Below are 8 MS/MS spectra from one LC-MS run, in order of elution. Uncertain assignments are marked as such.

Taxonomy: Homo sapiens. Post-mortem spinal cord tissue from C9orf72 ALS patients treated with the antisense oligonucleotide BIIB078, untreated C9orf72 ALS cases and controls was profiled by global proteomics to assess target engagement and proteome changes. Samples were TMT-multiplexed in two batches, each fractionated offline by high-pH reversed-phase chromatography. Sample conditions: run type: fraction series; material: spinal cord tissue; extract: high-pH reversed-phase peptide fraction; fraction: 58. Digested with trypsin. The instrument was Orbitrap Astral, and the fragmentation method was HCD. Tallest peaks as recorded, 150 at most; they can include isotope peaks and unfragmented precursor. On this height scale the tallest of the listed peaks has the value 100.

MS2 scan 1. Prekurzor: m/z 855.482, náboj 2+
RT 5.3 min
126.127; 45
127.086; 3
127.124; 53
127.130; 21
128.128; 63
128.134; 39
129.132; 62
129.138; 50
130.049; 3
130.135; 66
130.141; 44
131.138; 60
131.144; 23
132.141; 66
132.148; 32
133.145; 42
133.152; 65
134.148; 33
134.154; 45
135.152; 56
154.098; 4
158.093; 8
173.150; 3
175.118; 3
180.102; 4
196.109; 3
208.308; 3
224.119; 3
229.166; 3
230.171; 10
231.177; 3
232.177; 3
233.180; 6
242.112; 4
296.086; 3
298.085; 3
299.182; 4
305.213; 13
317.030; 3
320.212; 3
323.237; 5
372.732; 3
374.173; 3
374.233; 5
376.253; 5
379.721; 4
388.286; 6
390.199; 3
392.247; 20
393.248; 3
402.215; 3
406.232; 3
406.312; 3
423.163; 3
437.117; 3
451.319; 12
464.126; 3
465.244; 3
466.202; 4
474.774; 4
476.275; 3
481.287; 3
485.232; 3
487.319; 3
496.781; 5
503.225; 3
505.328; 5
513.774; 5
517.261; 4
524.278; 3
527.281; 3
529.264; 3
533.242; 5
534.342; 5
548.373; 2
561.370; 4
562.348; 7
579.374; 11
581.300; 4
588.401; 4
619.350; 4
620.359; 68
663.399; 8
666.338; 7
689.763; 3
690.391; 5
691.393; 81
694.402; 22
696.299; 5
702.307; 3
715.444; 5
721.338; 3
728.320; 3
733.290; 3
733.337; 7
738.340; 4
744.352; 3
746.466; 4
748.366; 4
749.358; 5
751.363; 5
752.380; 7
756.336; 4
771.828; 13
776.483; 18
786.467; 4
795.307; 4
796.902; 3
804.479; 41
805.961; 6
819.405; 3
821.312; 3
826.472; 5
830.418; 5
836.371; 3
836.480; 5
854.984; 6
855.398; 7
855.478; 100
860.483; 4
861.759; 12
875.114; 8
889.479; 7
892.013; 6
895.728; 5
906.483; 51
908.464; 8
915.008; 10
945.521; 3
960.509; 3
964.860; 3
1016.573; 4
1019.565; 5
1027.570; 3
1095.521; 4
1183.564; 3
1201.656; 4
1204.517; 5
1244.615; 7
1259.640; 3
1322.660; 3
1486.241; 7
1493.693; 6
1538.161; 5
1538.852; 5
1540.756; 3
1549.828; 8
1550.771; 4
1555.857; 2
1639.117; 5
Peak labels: 126.127 [reporter], 127.124 [reporter], 127.130 [reporter], 128.128 [reporter], 128.134 [reporter], 129.132 [reporter], 129.138 [reporter], 130.135 [reporter], 130.141 [reporter], 131.138 [reporter], 131.144 [reporter], 132.141 [reporter], 132.148 [reporter], 133.145 [reporter], 133.152 [reporter], 134.148 [reporter], 134.154 [reporter], 135.152 [reporter], 305.213 [intact tag], 392.247 [b1], 393.248 [b1 iso1], 451.319 [y1], 487.319 [b2-H2O], 505.328 [b2], 561.370 [y2-H2O], 562.348 [y2-NH3], 579.374 [y2], 620.359 [b3], 663.399 [a4], 691.393 [b4], 694.402 [y3], 776.483 [a5], 786.467 [b5-H2O], 804.479 [b5], 855.478 [precursor++], 906.483 [y5], 1016.573 [b7], 1019.565 [y6], 1259.640 [b9]
Proposed peptide: [TMTpro]-SIDAIPDN[Deamidated]QK[TMTpro] [very high, 99%]
Molecular formula: C62[13C]14H126N14[15N]4O25 | Bonds covered: 8 of 9 | Taxon: Homo sapiens

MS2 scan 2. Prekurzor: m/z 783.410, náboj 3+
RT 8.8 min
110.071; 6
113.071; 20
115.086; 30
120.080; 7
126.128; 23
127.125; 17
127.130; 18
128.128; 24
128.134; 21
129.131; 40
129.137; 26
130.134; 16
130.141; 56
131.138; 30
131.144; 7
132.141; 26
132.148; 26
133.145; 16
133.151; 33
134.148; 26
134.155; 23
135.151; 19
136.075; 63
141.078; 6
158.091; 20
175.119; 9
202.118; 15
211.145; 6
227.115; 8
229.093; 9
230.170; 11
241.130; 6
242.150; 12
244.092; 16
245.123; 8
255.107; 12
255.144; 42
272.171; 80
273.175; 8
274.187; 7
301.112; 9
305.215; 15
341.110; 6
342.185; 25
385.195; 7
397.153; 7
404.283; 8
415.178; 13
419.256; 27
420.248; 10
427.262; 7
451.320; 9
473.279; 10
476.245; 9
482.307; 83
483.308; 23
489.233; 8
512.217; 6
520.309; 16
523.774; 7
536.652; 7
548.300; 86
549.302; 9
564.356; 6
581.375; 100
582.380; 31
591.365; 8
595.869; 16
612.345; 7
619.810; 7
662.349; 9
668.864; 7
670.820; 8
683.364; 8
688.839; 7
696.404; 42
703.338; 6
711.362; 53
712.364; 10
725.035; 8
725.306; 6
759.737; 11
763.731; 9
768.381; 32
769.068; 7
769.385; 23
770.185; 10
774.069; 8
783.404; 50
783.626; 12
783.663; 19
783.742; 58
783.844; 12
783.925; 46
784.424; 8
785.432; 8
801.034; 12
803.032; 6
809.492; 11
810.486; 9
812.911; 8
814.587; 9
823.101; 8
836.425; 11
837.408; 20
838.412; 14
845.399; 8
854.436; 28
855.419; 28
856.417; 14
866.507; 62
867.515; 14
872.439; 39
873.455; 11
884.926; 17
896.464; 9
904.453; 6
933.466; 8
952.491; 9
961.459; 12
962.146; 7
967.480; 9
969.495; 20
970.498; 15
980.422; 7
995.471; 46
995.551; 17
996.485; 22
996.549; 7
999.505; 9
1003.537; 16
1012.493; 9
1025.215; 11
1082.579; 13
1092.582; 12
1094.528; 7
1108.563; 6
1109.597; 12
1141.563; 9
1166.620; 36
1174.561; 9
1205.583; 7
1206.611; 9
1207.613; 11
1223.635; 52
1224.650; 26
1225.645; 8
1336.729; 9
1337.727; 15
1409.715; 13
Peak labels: 126.128 [reporter], 127.125 [reporter], 127.130 [reporter], 128.128 [reporter], 128.134 [reporter], 129.131 [reporter], 129.137 [reporter], 130.134 [reporter], 130.141 [reporter], 131.138 [reporter], 131.144 [reporter], 132.141 [reporter], 132.148 [reporter], 133.145 [reporter], 133.151 [reporter], 134.148 [reporter], 134.155 [reporter], 135.151 [reporter], 136.075 [Y immonium], 158.091 [y1-NH3], 175.119 [y1], 211.145 [PI internal], 227.115 [SR[Deamidated]-H2O internal], 229.093 [GGN internal], 244.092 [NE internal], 245.123 [SR[Deamidated] internal], 255.144 [y2-NH3], 272.171 [y2], 273.175 [y2 iso1], 301.112 [GNE internal], 305.215 [intact tag], 419.256 [b1], 482.307 [y4], 483.308 [y4 iso1], 520.309 [a2], 548.300 [b2], 549.302 [b2 iso1], 564.356 [y5-NH3], 581.375 [y5], 582.380 [y5 iso1], 668.864 [y13++], 683.364 [a3], 696.404 [y6], 711.362 [b3], 712.364 [b3 iso1], 768.381 [b4], 769.385 [b4 iso1], 809.492 [y7], 837.408 [b5-H2O], 838.412 [b5-H2O iso1], 855.419 [b5], 856.417 [b5 iso1], 866.507 [y8], 867.515 [y8 iso1], 995.471 [b6-NH3], 995.551 [y9], 996.549 [y9 iso1], 1012.493 [b6], 1108.563 [b7-NH3], 1109.597 [y10], 1166.620 [y11], 1206.611 [y12-NH3], 1207.613 [y12-NH3 iso1], 1223.635 [y12], 1336.729 [y13]
Proposed peptide: [TMTpro]-NEYGSR[Deamidated]IGGNEGIDVPIPR [very high, 99%]
Molecular formula: C95[13C]7H163N27[15N]2O34 | Bonds covered: 17 of 18 | Taxon: Homo sapiens

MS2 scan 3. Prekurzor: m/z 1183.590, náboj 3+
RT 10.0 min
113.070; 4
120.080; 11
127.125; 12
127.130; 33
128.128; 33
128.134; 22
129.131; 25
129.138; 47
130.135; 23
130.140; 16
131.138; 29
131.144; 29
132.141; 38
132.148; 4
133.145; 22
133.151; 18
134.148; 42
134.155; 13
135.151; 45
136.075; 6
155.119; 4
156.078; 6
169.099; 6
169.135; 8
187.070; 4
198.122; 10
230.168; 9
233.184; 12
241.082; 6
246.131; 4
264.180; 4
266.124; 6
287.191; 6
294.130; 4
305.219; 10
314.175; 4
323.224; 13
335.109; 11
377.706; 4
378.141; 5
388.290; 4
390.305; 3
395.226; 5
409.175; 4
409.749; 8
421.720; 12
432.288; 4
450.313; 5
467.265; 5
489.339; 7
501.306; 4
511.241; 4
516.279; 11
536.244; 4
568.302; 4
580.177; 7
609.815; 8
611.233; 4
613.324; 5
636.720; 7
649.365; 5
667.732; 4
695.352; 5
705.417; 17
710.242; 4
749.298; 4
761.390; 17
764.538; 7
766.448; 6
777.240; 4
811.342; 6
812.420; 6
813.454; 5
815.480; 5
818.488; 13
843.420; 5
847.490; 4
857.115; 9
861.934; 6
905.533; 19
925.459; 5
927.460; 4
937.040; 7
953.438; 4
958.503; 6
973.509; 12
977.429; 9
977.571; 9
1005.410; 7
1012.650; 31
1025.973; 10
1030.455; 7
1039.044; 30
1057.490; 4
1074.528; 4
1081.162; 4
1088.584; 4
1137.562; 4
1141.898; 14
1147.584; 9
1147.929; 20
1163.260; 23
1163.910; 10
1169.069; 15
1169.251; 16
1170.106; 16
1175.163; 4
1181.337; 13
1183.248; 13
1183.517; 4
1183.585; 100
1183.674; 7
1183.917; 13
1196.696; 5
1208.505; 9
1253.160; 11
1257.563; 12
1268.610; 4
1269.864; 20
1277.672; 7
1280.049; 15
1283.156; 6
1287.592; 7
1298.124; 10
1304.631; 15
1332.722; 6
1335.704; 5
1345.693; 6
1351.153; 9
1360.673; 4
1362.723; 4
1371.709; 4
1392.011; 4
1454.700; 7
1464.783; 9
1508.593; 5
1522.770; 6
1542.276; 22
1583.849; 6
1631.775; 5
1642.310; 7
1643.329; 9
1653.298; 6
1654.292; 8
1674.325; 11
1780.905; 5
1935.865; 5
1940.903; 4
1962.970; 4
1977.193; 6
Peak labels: 120.080 [F immonium], 127.125 [reporter], 127.130 [reporter], 128.128 [reporter], 128.134 [reporter], 129.131 [reporter], 129.138 [reporter], 130.135 [reporter], 130.140 [reporter], 131.138 [reporter], 131.144 [reporter], 132.141 [reporter], 132.148 [reporter], 133.145 [reporter], 133.151 [reporter], 134.148 [reporter], 134.155 [reporter], 135.151 [reporter], 305.219 [intact tag], 489.339 [b2], 705.417 [b4], 766.448 [y3], 905.533 [b6], 1088.584 [y6], 1464.783 [b11]
Proposed peptide: [TMTpro]-AITDLSLQ[Deamidated]ETSADEM[Oxidation]TFREGHQWEK[TMTpro] isolated at M+1 [low, 40%]; or [TMTpro]-AITDLSLQETSADEM[Oxidation]TFREGHQ[Deamidated]WEK[TMTpro] isolated at M+1 [very low, 15%]; or anything else [low, 45%]

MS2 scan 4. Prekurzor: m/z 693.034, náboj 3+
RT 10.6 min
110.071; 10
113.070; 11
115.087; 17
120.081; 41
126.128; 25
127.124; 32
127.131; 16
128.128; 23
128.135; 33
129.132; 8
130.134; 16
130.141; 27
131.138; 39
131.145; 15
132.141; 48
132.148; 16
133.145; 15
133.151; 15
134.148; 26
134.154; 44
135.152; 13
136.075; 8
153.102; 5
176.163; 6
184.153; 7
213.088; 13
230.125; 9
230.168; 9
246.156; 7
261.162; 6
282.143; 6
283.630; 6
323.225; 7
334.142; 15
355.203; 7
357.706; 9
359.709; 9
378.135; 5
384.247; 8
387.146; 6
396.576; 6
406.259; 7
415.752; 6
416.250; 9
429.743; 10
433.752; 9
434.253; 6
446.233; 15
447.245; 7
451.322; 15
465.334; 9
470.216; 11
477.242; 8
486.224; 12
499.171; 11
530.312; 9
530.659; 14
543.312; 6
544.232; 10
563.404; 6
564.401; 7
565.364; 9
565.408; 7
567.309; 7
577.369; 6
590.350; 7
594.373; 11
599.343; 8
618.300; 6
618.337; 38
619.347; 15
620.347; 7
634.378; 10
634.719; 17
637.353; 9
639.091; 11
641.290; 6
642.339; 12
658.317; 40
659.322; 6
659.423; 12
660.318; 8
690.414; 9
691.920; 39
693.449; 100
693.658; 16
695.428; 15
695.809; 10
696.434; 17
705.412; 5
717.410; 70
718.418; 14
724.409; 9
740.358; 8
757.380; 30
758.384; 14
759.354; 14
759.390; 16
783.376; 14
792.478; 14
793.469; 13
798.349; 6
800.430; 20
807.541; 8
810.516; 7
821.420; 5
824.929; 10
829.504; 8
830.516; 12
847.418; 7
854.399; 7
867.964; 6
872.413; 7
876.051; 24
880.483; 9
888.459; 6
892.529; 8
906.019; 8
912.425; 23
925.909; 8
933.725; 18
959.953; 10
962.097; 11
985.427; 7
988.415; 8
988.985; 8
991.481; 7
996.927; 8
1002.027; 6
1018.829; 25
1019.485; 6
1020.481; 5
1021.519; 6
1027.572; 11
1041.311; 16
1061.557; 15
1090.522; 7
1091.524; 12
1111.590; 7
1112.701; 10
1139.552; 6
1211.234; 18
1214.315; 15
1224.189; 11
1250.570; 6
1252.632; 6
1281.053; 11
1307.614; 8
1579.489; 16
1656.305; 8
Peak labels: 120.081 [F immonium], 126.128 [reporter], 127.124 [reporter], 127.131 [reporter], 128.128 [reporter], 128.135 [reporter], 129.132 [reporter], 130.134 [reporter], 130.141 [reporter], 131.138 [reporter], 131.145 [reporter], 132.141 [reporter], 132.148 [reporter], 133.145 [reporter], 133.151 [reporter], 134.148 [reporter], 134.154 [reporter], 135.152 [reporter], 246.156 [y2], 334.142 [AFD internal], 446.233 [y4], 544.232 [y5-NH3], 590.350 [a3], 618.337 [b3], 641.290 [y6-NH3], 658.317 [y6], 659.322 [y6 iso1], 717.410 [b4], 718.418 [b4 iso1], 740.358 [y7-NH3], 757.380 [y7], 758.384 [y7 iso1], 854.399 [y8-H2O], 872.413 [y8], 1019.485 [y9], 1020.481 [y9 iso1], 1090.522 [y10], 1091.524 [y10 iso1]
Proposed peptide: [TMTpro]-SPEVLRAFDVPDAEAR isolated at M+1 [high, 90%]
Molecular formula: C85[13C]7H147N23[15N]2O29 | Bonds covered: 9 of 15 | Taxon: Homo sapiens

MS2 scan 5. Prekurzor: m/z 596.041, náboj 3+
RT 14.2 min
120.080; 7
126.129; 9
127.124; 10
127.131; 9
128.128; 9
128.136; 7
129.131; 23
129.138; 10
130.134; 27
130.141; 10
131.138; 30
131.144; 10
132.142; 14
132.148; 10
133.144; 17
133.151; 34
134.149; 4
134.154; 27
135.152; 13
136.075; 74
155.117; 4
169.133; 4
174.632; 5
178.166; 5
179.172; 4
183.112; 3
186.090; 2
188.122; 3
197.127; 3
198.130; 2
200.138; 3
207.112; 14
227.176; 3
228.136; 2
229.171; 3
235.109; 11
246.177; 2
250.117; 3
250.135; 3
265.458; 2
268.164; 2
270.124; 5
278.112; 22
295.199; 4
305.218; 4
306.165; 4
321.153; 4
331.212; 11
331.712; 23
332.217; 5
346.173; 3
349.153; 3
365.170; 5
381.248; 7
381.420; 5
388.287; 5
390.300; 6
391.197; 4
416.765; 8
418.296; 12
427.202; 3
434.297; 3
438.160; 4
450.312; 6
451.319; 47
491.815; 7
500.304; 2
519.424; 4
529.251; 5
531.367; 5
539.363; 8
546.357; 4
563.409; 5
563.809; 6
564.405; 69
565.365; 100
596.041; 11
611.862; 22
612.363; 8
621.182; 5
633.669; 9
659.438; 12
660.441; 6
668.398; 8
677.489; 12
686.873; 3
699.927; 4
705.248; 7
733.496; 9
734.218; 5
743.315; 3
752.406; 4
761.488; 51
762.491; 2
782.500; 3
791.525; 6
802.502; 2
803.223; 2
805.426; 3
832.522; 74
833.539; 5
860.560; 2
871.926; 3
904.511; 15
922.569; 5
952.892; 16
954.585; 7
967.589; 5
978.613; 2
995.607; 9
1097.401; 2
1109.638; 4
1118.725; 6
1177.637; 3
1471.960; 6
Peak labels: 120.080 [F immonium], 126.129 [reporter], 127.124 [reporter], 127.131 [reporter], 128.128 [reporter], 128.136 [reporter], 129.131 [reporter], 129.138 [reporter], 130.134 [reporter], 130.141 [reporter], 131.138 [reporter], 131.144 [reporter], 132.142 [reporter], 132.148 [reporter], 133.144 [reporter], 133.151 [reporter], 134.149 [reporter], 134.154 [reporter], 135.152 [reporter], 136.075 [Y immonium], 169.133 [PV-CO internal], 197.127 [PV internal], 207.112 [AY-CO internal], 227.176 [LI internal], 235.109 [AY internal], 250.117 [YN-CO internal], 268.164 [PVA internal], 278.112 [YN internal], 349.153 [AYN internal], 390.300 [a1], 391.197 [YNL internal], 418.296 [b1], 434.297 [y1-NH3], 451.319 [y1], 564.405 [y2], 565.365 [b2], 596.041 [precursor+++], 677.489 [y3], 733.496 [a4], 761.488 [b4], 762.491 [b4 iso1], 791.525 [y4], 832.522 [b5], 954.585 [y5], 967.589 [a6], 995.607 [b6], 1109.638 [b7]
Proposed peptide: [TMTpro]-LFPVAYNLIK[TMTpro] [very high, 99%]
Molecular formula: C75[13C]14H142N14[15N]4O19 | Bonds covered: 8 of 9 | Taxon: Homo sapiens

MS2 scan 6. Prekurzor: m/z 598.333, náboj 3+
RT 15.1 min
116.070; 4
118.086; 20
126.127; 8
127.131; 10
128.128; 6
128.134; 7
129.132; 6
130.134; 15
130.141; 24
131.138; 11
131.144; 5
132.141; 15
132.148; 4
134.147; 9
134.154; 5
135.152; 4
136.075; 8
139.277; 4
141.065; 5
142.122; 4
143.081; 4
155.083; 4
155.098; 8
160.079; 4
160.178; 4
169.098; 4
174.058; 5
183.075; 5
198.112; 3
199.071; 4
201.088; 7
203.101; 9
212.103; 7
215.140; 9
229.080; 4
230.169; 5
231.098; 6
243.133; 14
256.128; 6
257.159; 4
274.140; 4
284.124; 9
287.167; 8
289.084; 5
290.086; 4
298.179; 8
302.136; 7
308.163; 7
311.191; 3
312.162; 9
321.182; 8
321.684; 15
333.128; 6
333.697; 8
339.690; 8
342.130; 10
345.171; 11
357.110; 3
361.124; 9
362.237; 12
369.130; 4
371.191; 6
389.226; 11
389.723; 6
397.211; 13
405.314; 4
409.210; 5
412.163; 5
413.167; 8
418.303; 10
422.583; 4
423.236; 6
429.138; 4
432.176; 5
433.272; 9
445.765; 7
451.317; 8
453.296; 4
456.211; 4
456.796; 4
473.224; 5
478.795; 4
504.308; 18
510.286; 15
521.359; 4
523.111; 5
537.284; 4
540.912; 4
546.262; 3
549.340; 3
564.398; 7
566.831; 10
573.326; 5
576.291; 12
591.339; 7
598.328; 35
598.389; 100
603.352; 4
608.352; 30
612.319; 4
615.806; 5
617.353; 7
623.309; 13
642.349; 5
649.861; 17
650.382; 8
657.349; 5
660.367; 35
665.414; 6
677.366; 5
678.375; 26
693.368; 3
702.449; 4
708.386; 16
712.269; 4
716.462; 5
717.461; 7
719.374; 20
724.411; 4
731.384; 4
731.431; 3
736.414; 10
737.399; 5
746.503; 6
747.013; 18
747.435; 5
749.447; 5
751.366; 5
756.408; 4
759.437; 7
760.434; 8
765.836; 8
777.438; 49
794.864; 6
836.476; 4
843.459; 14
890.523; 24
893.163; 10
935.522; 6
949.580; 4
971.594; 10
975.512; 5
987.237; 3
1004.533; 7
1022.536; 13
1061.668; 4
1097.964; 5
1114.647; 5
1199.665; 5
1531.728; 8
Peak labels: 118.086 [y1], 126.127 [reporter], 127.131 [reporter], 128.128 [reporter], 128.134 [reporter], 129.132 [reporter], 130.134 [reporter], 130.141 [reporter], 131.138 [reporter], 131.144 [reporter], 132.141 [reporter], 132.148 [reporter], 134.147 [reporter], 134.154 [reporter], 135.152 [reporter], 256.128 [SSV-H2O internal], 274.140 [SSV internal], 284.124 [TEA-H2O internal], 302.136 [TEA internal], 362.237 [b1], 433.272 [b2], 473.224 [ELTE internal], 504.308 [b3], 573.326 [b4-H2O], 591.339 [b4], 598.328 [precursor+++], 660.367 [b5-H2O], 678.375 [b5], 749.447 [a6], 756.408 [y7-H2O], 759.437 [b6-H2O], 777.438 [b6], 890.523 [b7], 1114.647 [b9-H2O]
Proposed peptide: [TMTpro]-GAASSVLELTEAELV [very high, 99%]
Molecular formula: C72[13C]7H134N16[15N]2O28 | Bonds covered: 8 of 14 | Taxon: Homo sapiens

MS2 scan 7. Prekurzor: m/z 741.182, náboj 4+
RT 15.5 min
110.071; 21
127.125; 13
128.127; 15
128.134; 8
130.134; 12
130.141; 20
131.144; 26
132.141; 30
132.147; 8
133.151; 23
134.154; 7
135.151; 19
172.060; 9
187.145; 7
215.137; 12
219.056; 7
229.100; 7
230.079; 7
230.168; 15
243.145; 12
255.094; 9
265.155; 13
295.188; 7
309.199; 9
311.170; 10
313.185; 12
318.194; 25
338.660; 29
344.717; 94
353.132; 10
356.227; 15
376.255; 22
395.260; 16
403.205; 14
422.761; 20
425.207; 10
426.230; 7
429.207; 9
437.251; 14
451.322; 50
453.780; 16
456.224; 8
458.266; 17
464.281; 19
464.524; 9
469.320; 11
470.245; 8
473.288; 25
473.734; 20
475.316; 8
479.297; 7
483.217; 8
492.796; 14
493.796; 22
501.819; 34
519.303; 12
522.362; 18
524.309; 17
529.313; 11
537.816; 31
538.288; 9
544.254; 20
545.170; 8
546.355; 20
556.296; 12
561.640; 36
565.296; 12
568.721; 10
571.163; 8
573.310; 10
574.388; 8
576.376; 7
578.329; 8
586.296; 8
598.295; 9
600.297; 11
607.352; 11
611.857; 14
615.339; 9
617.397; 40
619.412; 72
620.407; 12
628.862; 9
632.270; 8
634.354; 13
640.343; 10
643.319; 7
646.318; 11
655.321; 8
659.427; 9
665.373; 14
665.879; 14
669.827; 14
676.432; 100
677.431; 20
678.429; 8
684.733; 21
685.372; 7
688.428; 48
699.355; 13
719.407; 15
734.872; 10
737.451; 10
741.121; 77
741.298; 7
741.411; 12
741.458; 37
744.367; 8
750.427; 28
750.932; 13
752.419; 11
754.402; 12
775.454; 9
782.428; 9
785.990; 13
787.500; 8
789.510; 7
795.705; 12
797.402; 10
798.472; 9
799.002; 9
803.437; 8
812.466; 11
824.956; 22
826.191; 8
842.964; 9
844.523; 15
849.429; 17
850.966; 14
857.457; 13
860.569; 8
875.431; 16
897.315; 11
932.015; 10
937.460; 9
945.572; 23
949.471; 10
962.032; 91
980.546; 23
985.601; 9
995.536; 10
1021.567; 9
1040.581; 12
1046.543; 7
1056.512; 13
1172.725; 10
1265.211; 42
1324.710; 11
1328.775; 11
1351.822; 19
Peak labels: 127.125 [reporter], 128.127 [reporter], 128.134 [reporter], 130.134 [reporter], 130.141 [reporter], 131.144 [reporter], 132.141 [reporter], 132.147 [reporter], 133.151 [reporter], 134.154 [reporter], 135.151 [reporter], 313.185 [VAAA internal], 376.255 [b1], 395.260 [y5++], 451.322 [y1], 475.316 [b2], 522.362 [y2], 546.355 [b3], 617.397 [b4], 619.412 [y3], 676.432 [y4], 677.431 [y4 iso1], 678.429 [y4 iso2], 688.428 [b5], 787.500 [b6], 789.510 [y5], 844.523 [b7], 860.569 [y6], 945.572 [b8], 980.546 [y19++], 1172.725 [y10], 1328.775 [b13-H2O]
Proposed peptide: [TMTpro]-AVAAAVGTGATTAAVMAAAGIAAIGPAK[TMTpro] [high, 90%]
Molecular formula: C118[13C]14H227N31[15N]4O38S | Bonds covered: 16 of 27 | Taxon: Homo sapiens

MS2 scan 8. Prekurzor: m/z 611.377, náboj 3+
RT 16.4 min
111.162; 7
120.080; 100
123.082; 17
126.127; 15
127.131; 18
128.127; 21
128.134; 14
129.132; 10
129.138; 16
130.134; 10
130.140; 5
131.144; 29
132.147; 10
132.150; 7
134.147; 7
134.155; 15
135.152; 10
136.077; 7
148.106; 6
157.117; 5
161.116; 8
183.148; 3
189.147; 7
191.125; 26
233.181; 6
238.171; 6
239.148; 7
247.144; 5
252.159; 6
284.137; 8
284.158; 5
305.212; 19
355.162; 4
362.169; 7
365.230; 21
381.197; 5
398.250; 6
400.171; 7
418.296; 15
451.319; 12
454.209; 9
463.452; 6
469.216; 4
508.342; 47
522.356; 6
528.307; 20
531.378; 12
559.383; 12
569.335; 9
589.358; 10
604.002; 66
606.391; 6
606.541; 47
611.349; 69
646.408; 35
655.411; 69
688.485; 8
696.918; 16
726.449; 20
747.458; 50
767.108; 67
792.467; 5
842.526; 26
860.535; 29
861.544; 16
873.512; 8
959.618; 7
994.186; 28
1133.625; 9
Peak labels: 120.080 [F immonium], 126.127 [reporter], 127.131 [reporter], 128.127 [reporter], 128.134 [reporter], 129.132 [reporter], 129.138 [reporter], 130.134 [reporter], 130.140 [reporter], 131.144 [reporter], 132.147 [reporter], 132.150 [reporter], 134.147 [reporter], 134.155 [reporter], 135.152 [reporter], 247.144 [VF internal], 305.212 [intact tag], 418.296 [b1], 451.319 [y1], 508.342 [y2], 531.378 [b2], 646.408 [b3], 655.411 [y3], 726.449 [y4], 747.458 [b4], 842.526 [b5-H2O], 860.535 [b5], 861.544 [b5 iso1], 873.512 [y5], 959.618 [b6]
Proposed peptide: [TMTpro]-ILDTLVFAFGK[TMTpro] [very high, 99%]
Molecular formula: C76[13C]14H144N14[15N]4O21 | Bonds covered: 10 of 10 | Taxon: Homo sapiens